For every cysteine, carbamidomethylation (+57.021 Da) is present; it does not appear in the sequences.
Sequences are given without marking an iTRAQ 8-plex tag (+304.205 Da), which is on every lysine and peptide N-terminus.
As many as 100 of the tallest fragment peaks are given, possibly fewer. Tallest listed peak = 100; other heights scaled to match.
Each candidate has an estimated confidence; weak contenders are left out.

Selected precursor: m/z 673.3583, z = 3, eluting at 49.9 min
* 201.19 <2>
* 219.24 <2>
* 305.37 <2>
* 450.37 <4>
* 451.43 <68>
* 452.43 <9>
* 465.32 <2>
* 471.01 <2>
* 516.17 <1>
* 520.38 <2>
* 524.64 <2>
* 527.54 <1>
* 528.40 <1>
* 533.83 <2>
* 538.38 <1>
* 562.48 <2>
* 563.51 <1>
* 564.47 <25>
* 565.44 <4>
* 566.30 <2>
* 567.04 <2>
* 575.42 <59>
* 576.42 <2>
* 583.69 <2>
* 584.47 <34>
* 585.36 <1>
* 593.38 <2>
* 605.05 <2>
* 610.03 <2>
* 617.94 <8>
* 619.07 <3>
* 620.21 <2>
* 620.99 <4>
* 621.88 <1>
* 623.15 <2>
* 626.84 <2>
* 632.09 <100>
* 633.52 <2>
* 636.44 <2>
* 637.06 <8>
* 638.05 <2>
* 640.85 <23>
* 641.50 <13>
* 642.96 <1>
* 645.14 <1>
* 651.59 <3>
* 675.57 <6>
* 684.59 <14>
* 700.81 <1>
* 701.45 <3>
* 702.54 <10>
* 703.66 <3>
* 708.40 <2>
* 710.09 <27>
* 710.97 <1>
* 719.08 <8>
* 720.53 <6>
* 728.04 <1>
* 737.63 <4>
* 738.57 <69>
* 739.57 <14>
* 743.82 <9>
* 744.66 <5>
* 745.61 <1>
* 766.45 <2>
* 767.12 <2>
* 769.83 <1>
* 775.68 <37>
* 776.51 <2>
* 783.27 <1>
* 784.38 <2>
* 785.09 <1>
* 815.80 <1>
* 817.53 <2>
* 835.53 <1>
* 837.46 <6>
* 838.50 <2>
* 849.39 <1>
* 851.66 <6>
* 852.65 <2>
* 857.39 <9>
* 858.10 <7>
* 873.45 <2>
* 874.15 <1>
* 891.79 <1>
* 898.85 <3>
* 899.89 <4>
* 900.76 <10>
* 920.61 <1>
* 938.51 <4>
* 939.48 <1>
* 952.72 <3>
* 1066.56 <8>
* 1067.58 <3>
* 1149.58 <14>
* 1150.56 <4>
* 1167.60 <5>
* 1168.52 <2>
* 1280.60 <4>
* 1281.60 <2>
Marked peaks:
* 632.09 = b8-18(2+)
* 738.57 = y4
* 451.43 = y1
* 575.42 = b2-18 or b7-18(2+)
* 775.68 = b11-18(2+)
* 584.47 = b7(2+)
* 564.47 = y2
* 640.85 = b8(2+)
* 684.59 = b9(2+)
* 1149.58 = b7-18
* 739.57 = y4 13C
* 452.43 = y1 13C
* 719.08 = b10-18(2+)
* 1066.56 = b6
* 837.46 = b4
* 720.53 = y4-18
* 851.66 = y5
* 1167.60 = b7
* 1280.60 = b8
* 938.51 = b5
* 651.59 = y3
* 952.72 = y6
* 1067.58 = b6 13C
* 633.52 = y3-18
* 1281.60 = b8 13C
* 533.83 = b6(2+)
* 852.65 = y5 13C
* 1168.52 = b7 13C
* 838.50 = b4 13C
* 939.48 = b5 13C
Peptide candidates:
  CQDETQTISSLK, 0.99
PTMs: only the fixed ones | Monoisotopic mass: 2017.0611 Da | Explained intensity: 70% | Cleavages seen: 8 of 11 | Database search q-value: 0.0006 | Protein: Epidermal growth factor receptor substrate 15-like 1 (Eps15l1, A0A8I6A726) | Neutral mass: 2017.053 Da

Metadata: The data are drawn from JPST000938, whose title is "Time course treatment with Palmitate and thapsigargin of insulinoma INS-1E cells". Species sampled: Rattus rattus. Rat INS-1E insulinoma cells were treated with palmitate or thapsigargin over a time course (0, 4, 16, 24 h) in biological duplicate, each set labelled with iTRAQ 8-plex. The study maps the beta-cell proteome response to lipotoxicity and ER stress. Conditions of this sample: material: INS-1E insulinoma cells; strain: INS-1E. Protein cleavage by trypsin. Note that the data were acquired on LTQ Orbitrap Velos with CID fragmentation. Fragments were measured at unit resolution, so match them within 0.5 m/z.